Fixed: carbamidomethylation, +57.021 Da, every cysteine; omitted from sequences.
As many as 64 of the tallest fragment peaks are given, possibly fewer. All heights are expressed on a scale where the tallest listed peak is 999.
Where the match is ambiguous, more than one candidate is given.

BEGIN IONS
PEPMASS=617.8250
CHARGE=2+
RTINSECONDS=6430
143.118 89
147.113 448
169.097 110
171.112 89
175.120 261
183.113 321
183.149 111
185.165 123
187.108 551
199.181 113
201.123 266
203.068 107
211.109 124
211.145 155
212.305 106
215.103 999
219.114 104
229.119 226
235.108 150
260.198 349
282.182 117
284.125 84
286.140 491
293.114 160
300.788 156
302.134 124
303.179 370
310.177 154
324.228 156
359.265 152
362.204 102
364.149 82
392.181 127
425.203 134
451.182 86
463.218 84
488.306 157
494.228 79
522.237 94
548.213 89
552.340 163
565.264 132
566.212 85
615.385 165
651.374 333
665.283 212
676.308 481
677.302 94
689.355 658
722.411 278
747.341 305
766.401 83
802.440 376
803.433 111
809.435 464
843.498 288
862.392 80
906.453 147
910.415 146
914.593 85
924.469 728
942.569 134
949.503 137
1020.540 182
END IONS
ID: DVAFLGITDQR (near certain, 99%)
Mods: none
Formula: C54H87N15O18
Precursor mass error: +0.1 ppm
Cleavages seen: 6 of 10
Measured neutral mass: 1233.635 Da
Order not fixed by the main ion series: D1-V2, G6-D9
Fragment assignments: b2 at 215.103, y6 at 689.355, a2 at 187.108, b3 at 286.140, y7 at 802.440, y2 at 303.179, y1 at 175.120, y9 at 1020.540, y8 at 949.503

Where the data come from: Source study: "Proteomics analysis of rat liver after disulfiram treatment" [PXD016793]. The origin of the sample is Rattus norvegicus. The sample: strain: Sprague-Dawley; material: liver; treatment: disulfiram; dose: 100 mg/kg body weight; medium: standard diet; time: 12 weeks. The proteins had been digested by trypsin. Spectra were acquired by HCD fragmentation; the instrument was Q Exactive.